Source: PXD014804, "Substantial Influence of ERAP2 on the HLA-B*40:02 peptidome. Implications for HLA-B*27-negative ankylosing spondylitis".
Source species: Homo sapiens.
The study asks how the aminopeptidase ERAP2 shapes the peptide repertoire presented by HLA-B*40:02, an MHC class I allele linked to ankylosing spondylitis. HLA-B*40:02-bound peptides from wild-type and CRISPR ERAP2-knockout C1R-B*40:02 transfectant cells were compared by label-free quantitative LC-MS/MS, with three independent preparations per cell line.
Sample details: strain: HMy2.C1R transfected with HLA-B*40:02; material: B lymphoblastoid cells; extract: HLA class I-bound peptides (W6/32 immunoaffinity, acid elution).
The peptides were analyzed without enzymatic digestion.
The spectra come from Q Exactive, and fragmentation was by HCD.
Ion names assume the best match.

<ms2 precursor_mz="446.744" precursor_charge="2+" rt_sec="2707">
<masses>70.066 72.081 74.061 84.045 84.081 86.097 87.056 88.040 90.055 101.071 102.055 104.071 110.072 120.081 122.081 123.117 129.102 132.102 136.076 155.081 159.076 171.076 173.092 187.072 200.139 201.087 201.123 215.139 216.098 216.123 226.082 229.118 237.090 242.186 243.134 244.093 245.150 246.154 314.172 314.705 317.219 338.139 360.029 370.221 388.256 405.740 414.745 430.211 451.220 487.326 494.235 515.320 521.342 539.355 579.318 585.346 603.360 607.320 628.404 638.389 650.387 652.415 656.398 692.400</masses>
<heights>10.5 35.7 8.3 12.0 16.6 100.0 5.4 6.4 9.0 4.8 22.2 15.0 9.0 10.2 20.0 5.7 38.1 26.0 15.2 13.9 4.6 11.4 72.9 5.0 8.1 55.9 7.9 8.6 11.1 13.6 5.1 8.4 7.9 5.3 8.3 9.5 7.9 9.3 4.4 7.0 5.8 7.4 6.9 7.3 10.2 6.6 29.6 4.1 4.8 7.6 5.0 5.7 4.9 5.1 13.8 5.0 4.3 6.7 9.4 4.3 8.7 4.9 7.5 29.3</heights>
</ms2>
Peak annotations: T immonium (74.06) | E-H2O immonium (84.05) | K-NH3 immonium (84.08) | L/I immonium (86.10) | y1 (90.06) | E immonium (102.06) | a2 (173.09) | b2 (201.09) | y2 (237.09) | b3 (314.17) | y3 (338.14) | prec-CH4SO 2+ (414.75) | y4 (451.22) | y5-CH4SO (515.32) | y5 (579.32) | a6 (628.40) | b6-H2O (638.39) | b6 (656.40) | y6 (692.40)
Candidate sequences:
#1 AEIKLTM(ox)A, probability 95%
Formula: C38H69N9O13S | Explained intensity: 49% | Bonds covered: 6 of 7 | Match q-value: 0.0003 | Protein: Signal recognition particle subunit SRP72 (SRP72, O76094) | Species: Homo sapiens